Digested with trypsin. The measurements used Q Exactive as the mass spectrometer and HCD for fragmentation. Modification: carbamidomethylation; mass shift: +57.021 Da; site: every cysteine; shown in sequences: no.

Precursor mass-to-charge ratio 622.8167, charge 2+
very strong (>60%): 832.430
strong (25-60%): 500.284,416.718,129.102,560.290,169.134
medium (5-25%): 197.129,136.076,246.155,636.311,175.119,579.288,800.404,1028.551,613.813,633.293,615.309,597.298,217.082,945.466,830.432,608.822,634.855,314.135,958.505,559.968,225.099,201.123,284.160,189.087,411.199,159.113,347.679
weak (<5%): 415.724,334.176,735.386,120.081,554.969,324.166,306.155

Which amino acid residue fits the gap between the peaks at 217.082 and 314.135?
Between the peaks lies a gap of 97.053, matching proline (P), for which the residue mass is 97.053.

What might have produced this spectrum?
SEPVPVGAFDAR [99%]

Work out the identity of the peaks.
175.119 -> y1 | 246.155 -> y2 | 579.288 -> y5 | 636.311 -> y6 | 832.430 -> y8 | 416.718 -> y8^2 | 1028.551 -> y10 | 217.082 -> b2 | 314.135 -> b3 | 189.087 -> a2 | 613.813 -> p-H2O^2 | 169.134 -> internal PV-CO | 197.129 -> internal PV | 120.081 -> imm F